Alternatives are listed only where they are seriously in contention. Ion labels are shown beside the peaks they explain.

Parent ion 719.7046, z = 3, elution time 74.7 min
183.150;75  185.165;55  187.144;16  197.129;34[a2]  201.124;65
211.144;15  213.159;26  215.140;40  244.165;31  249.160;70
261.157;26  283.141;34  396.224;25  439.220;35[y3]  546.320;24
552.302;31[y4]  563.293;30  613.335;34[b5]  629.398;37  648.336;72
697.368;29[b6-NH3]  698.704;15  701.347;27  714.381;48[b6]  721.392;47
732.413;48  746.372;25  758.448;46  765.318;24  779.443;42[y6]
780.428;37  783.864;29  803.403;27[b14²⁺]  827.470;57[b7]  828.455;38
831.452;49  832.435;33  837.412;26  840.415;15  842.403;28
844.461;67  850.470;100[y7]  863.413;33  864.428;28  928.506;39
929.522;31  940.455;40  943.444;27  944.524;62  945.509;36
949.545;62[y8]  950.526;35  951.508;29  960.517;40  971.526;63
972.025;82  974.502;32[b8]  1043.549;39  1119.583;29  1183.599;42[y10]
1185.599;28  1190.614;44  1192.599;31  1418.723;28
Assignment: [Gln->pyro-Glu]-QIKPYTLM[Oxidation]SM[Oxidation]VANLLYEK (very high)
Modifications: cyclisation to pyroglutamate on the N-terminus, oxidation on M8 and oxidation on M10
Calculated monoisotopic mass: 2156.0898 Da
Mass error: +1.0 ppm
Protein match: Proteasome subunit beta type-3 (PSMB3, P49720)
Location: 81-98
Precursor neutral mass: 2156.092 Da

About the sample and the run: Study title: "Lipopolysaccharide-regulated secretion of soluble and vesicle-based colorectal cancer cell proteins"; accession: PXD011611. Organism(s): Homo sapiens. Conditioned medium collected after 18 h ± LPS, concentrated, ultracentrifuged into EV pellet and soluble fraction; SDS-PAGE, lanes cut in 3 slices, in-gel trypsin digestion; nanoLC C18 60 min gradient, Q Exactive top-10 HCD DDA. The sample was digested using trypsin. Fragment spectra were generated by HCD and measured on Q Exactive.